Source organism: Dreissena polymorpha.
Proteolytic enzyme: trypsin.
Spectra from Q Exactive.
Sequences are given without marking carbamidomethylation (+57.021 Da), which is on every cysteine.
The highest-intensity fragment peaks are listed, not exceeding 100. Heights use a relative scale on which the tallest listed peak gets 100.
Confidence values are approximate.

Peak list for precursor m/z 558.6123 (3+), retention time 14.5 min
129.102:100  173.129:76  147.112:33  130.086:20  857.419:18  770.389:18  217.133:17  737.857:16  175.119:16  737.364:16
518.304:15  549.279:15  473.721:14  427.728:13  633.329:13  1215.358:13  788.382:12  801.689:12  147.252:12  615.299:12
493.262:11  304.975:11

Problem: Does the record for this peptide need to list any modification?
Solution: Negative.

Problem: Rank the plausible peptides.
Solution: TVPFDEKSHDQSKR
How sure: very strong
Also possible: none

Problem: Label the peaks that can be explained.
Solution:
y1: 175.12
y4: 518.30
y5: 633.33
y6: 770.39
y7: 857.42
y8++: 493.26
y10++: 615.30
y12++: 737.36
a2: 173.13

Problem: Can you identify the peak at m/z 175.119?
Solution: m/z 175.119 is assigned as y1, that is, the last residue (R), charge 1+.

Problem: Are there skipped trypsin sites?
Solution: 2, C-terminal to K7 and K13.

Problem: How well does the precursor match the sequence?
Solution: The calculated m/z is 558.6129, so the error is -1.1 ppm.

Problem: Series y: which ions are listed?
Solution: y1, y4, y5, y6, y7, y8, y10 and y12.